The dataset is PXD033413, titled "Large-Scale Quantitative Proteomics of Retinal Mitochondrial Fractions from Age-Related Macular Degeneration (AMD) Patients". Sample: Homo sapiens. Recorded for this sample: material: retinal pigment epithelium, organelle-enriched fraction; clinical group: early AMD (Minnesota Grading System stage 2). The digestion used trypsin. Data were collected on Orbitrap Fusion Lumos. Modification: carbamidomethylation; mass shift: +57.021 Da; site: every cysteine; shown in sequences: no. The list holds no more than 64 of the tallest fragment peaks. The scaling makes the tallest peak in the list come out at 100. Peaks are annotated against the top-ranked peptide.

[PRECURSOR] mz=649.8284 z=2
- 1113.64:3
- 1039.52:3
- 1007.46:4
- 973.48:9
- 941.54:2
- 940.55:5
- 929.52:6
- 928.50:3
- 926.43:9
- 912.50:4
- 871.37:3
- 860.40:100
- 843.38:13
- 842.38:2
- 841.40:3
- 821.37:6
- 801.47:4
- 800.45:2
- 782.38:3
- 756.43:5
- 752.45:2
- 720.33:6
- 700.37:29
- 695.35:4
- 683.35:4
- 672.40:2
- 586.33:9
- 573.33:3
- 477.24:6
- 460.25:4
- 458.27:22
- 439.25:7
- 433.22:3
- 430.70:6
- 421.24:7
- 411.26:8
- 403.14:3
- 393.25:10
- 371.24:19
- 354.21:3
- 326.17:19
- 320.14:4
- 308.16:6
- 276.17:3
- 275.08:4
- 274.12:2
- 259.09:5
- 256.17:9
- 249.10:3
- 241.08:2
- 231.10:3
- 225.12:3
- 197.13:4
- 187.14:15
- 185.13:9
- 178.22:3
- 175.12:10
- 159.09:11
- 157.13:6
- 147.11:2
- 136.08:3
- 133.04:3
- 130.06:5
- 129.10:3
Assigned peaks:
- imm(C(cam)), 133.04
- y1, 175.12
- a2, 197.13
- b2, 225.12
- int IC, 274.12
- int CN, 275.08
- b3-H2O, 308.16
- b3, 326.17
- y3-NH3, 354.21
- y3, 371.24
- int CNQ, 403.14
- a4, 411.26
- b4-H2O, 421.24
- y7^2+, 430.70
- b4, 439.25
- y4, 458.27
- y5, 586.33
- y6-NH3, 683.35
- y6, 700.37
- y7-NH3, 843.38
- y7, 860.40
- y8, 973.48
- b9-H2O, 1007.46
Best candidate: [-17.0265]-QITICNQSPVR
Certainty: 0.99
Mods: cyclisation to pyroglutamate on the N-terminus; Molecular formula: C54H91N17O18S; Theoretical neutral mass: 1297.6449 Da; Precursor error: -2.0 ppm; Cleavages seen: 8 of 10; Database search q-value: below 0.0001; Protein match: Cadherin-3 (CDH3, P22223); Protein positions: 552-562; Taxon: Homo sapiens
Looks chimeric with: LAAIQQVLNAQK, 2+, precursor 648.88. Ions: y1 147.11, b2 185.13, b3 256.17, y4 460.25, y5 573.33, y6 672.40